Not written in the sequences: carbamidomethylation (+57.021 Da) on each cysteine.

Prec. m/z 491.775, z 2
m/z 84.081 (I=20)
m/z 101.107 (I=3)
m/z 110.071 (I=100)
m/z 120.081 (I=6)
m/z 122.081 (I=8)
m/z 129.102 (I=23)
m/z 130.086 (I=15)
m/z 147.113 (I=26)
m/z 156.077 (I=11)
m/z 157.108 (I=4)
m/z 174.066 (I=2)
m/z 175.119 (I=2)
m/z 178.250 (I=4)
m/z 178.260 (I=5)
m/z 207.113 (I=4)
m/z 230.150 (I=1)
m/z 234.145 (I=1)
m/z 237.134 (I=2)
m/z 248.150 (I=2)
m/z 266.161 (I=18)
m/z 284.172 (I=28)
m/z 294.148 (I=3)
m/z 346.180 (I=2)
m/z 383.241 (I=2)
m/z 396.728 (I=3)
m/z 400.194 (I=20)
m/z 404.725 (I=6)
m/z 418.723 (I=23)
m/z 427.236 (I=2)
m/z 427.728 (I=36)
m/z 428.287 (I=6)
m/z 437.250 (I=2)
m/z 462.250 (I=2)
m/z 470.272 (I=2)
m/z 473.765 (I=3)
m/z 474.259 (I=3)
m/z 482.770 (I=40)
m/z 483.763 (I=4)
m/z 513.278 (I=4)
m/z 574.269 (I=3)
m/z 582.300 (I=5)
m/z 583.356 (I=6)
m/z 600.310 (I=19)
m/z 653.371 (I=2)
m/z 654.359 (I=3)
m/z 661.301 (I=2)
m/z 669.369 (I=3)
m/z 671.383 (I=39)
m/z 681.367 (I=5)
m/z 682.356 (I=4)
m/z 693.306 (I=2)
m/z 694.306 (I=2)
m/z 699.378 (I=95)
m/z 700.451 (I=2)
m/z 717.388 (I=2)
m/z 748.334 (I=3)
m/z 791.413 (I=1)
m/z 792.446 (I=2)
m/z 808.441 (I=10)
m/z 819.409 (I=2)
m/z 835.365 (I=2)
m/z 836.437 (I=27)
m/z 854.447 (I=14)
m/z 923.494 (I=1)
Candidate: RQDISVHK
Est. probability: 99%
PTMs: none | Elemental formula: C41H71N15O13 | Theoretical neutral mass: 981.5356 Da | Share of listed intensity explained: 77% | Bonds covered: 5 of 7 | Protein: U3 small nucleolar ribonucleoprotein protein MPP10 (MPHOSPH10, O00566) | Position in protein: 671-678 | Neutral mass: 981.535 Da | Order not fixed by the main ion series: R1-D3
Peak annotations: 84.081 [immonium K-NH3] | 101.107 [immonium K] | 110.071 [immonium H] | 129.102 [y1-H2O] | 130.086 [y1-NH3] | 147.113 [y1] | 237.134 [int(VH)] | 266.161 [y2-H2O] | 284.172 [y2] | 383.241 [y3] | 400.194 [b3] | 418.723 [b7²⁺] | 437.250 [int(ISVH)] | 470.272 [y4] | 482.770 [prec-H2O²⁺] | 513.278 [b4] | 582.300 [b5-H2O] | 583.356 [y5] | 600.310 [b5] | 671.383 [a6] | 681.367 [b6-H2O] | 682.356 [b6-NH3] | 699.378 [b6] | 808.441 [a7] | 819.409 [b7-NH3] | 836.437 [b7]

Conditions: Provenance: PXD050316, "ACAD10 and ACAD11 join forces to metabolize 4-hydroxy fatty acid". Species of origin: Homo sapiens. HA/SBP-tagged ACAD10 affinity-purified from HepG2 lysate with anti-HA or streptavidin beads; S-Trap digestion with trypsin/LysC; nano-LC reversed-phase C18 gradient; Orbitrap Fusion Lumos DDA with HCD, Orbitrap MS1/MS2; Proteome Discoverer Sequest search. Sample details: material: cell lysate affinity pull-down; extract: anti-HA pull-down. The proteins underwent trypsin digestion. Measured on Orbitrap Fusion Lumos (HCD).